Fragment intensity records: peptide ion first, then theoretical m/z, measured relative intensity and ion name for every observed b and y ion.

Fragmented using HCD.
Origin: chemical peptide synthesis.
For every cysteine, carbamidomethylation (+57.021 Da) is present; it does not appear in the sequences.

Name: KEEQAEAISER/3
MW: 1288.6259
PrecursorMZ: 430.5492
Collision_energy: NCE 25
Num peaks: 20
175.119 11 y1
196.100 2 y3 2+
252.642 12 y4 2+
258.127 4 b4 2+
288.161 3 y5 2+
293.645 4 b5 2+
304.162 8 y2
358.167 8 b6 2+
387.187 3 b3
391.194 100 y3
393.685 3 b7 2+
504.278 55 y4
515.246 20 b4
575.315 71 y5
586.283 38 b5
704.357 13 y6
715.326 34 b6
775.394 1 y7
786.363 38 b7
899.447 2 b8

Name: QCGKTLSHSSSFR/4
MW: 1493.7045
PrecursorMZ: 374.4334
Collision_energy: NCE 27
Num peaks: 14
175.119 39 y1
322.187 11 y2
360.675 28 y6 2+
402.879 9 y11 3+
404.191 57 y7 2+
409.219 64 y3
456.223 14 y12 3+
460.733 24 y8 2+
496.251 49 y4
511.257 36 y9 2+
583.283 100 y5
603.815 6 y11 2+
720.342 12 y6
807.374 18 y7

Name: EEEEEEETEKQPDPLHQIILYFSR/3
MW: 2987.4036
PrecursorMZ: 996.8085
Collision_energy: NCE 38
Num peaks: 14
175.119 39 y1
259.092 100 b2
388.135 45 b3
409.219 24 y3
517.178 24 b4
572.283 33 y4
588.830 31 y9 2+
685.367 35 y5
798.451 52 y6
911.535 68 y7
1039.594 80 y8
1176.652 43 y9
1386.789 67 y11
1598.869 31 y13

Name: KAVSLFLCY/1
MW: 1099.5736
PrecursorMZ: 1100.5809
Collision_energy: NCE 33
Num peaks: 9
182.081 20 y1
200.139 90 b2
299.208 84 b3
342.112 100 y2
386.240 44 b4
455.196 23 y3
499.324 96 b5
646.392 96 b6
759.476 34 b7

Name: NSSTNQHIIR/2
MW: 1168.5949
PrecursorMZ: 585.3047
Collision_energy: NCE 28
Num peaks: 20
175.119 50 y1
202.082 72 b2
288.203 50 y2
289.114 8 b3
390.162 5 b4
390.727 8 y6 2+
401.287 36 y3
441.251 23 y7 2+
484.767 100 y8 2+
504.205 5 b5
528.283 90 y9 2+
538.346 65 y4
632.263 8 b6
666.405 30 y5
769.322 18 b7
780.448 59 y6
881.495 73 y7
968.527 90 y8
995.490 20 b9
1055.559 8 y9